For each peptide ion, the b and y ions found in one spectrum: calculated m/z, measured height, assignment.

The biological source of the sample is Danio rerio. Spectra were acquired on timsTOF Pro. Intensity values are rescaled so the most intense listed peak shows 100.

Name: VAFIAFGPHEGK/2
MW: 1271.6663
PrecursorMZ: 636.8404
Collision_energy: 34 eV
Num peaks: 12
318.181 100 b3
333.177 47 y3
431.265 51 b4
470.236 32 y4
502.302 49 b5
567.289 69 y5
624.310 26 y6
649.371 76 b6
771.378 46 y7
842.416 62 y8
1102.568 11 y10
1173.605 27 y11

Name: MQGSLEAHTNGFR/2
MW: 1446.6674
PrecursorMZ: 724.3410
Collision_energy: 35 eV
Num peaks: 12
260.106 52 b2
317.128 58 b3
404.160 92 b4
493.252 27 y4
594.299 100 y5
731.358 41 y6
802.395 27 y7
854.383 11 b8
931.438 32 y8
1044.522 14 y9
1131.554 62 y10
1188.576 28 y11

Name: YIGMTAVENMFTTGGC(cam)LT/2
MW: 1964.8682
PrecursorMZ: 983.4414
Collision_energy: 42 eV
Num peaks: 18
233.150 9 y2
277.155 38 b2
334.176 41 b3
393.180 26 y3
450.202 8 y4
465.217 100 b4
507.223 13 y5
566.264 35 b5
608.271 27 y6
637.301 20 b6
709.319 55 y7
736.370 28 b7
856.387 8 y8
865.412 42 b8
979.455 35 b9
987.427 19 y9
1101.470 40 y10
1110.496 36 b10

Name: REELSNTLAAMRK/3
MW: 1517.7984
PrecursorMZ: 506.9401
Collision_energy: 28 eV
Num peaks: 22
253.149 15 y4^2
286.151 16 b2
303.214 10 y2
308.158 19 b5^2
395.734 18 y7^2
415.194 50 b3
415.704 17 b7^2
434.254 23 y3
472.246 17 b8^2
505.292 54 y4
507.764 11 b9^2
528.278 29 b4
576.329 100 y5
615.310 32 b5
681.856 10 y12^2
686.854 12 b12^2
689.413 21 y6
729.353 54 b6
790.460 9 y7
830.400 42 b7
943.484 7 b8
1014.521 3 b9

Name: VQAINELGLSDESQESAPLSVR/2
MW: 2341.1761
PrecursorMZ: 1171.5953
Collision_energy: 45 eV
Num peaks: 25
228.134 12 b2
274.187 16 y2
299.171 21 b3
361.219 29 y3
412.255 33 b4
474.303 18 y4
526.298 5 b5
571.356 100 y5
642.393 25 y6
655.341 38 b6
729.425 23 y7
768.425 31 b7
825.446 20 b8
858.468 22 y8
938.531 14 b9
986.527 18 y9
1025.563 8 b10
1073.559 12 y10
1140.589 22 b11
1202.601 8 y11
1269.632 9 b12
1317.628 4 y12
1404.660 5 y13
1574.766 4 y15
1613.765 4 b15

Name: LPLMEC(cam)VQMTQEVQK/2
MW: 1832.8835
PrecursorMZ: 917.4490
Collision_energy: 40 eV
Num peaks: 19
275.171 85 y2
324.228 60 b3
374.240 45 y3
455.269 68 b4
503.282 41 y4
584.311 100 b5
631.341 43 y5
732.389 16 y6
744.342 45 b6
843.410 44 b7
863.429 53 y7
971.469 79 b8
991.488 13 y8
1090.556 43 y9
1102.509 31 b9
1203.557 55 b10
1250.587 63 y10
1379.629 12 y11
1510.670 45 y12

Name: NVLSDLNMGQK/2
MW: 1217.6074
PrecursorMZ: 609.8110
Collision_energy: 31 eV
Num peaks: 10
214.119 85 b2
275.171 100 y2
327.203 81 b3
332.193 55 y3
463.233 53 y4
577.276 70 y5
690.360 42 y6
805.387 81 y7
892.419 85 y8
1005.503 45 y9

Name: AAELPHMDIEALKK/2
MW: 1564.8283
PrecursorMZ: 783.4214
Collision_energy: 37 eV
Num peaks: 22
272.124 100 b3
275.208 25 y2
385.208 22 b4
388.292 27 y3
459.329 64 y4
482.261 12 b5
588.372 16 y5
619.320 9 b6
701.456 26 y6
750.360 16 b7
816.483 4 y7
865.387 4 b8
947.523 17 y8
978.471 10 b9
1084.582 5 y9
1107.514 19 b10
1178.551 4 b11
1181.635 12 y10
1291.635 9 b12
1294.719 4 y11
1419.730 4 b13
1423.761 5 y12

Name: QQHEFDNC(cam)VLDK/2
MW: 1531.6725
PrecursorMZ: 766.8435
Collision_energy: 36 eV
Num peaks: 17
257.124 42 b2
262.140 57 y2
375.224 49 y3
394.183 100 b3
474.292 60 y4
523.226 48 b4
634.323 24 y5
670.294 27 b5
748.366 39 y6
785.321 34 b6
863.393 42 y7
899.364 49 b7
1010.461 22 y8
1059.395 44 b8
1139.504 37 y9
1158.463 21 b9
1276.563 17 y10

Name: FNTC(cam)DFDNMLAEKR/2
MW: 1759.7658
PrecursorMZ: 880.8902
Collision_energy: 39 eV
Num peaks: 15
262.119 85 b2
303.214 12 y2
363.166 53 b3
432.257 56 y3
503.294 100 y4
616.378 51 y5
638.224 92 b5
747.418 11 y6
785.292 11 b6
861.461 27 y7
900.319 12 b7
976.488 34 y8
1123.556 25 y9
1238.583 55 y10
1398.614 14 y11

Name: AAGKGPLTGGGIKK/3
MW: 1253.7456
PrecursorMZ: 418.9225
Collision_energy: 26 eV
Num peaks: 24
223.160 20 y4^2
251.671 35 y5^2
275.208 39 y2
280.182 45 y6^2
328.198 30 b4
330.706 41 y7^2
377.216 17 b9^2
385.219 64 b5
388.292 50 y3
435.774 27 y9^2
445.313 65 y4
482.272 62 b6
502.335 55 y5
528.332 38 y11^2
556.843 100 y12^2
559.356 96 y6
592.362 53 y13^2
595.356 19 b7
660.404 93 y7
696.404 29 b8
773.488 41 y8
870.541 36 y9
927.562 37 y10
1055.657 9 y11

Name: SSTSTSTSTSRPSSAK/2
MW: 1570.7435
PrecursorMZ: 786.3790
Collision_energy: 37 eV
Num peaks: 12
363.151 85 b4
392.214 100 y4
489.267 90 y5
551.231 56 b6
645.368 88 y6
732.400 81 y7
833.448 48 y8
920.480 88 y9
1021.527 88 y10
1083.491 67 b11
1108.559 21 y11
1354.608 23 b14

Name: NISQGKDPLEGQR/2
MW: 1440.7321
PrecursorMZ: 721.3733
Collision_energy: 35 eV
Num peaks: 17
228.134 59 b2
315.166 57 b3
360.199 38 y3
443.225 57 b4
489.242 62 y4
500.246 68 b5
602.326 20 y5
628.341 41 b6
699.378 100 y6
743.368 44 b7
814.405 54 y7
942.500 29 y8
953.505 10 b9
999.522 29 y9
1082.548 23 b10
1127.580 21 y10
1214.612 22 y11

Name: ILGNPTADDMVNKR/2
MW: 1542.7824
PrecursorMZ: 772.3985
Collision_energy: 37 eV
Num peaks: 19
227.175 57 b2
284.197 64 b3
303.214 27 y2
398.240 100 b4
417.257 37 y3
495.293 12 b5
516.325 17 y4
596.340 24 b6
647.366 40 y5
667.377 21 b7
762.393 23 y6
782.404 26 b8
877.420 16 y7
897.431 30 b9
948.457 21 y8
1049.504 6 y9
1146.557 36 y10
1260.600 6 y11
1317.622 15 y12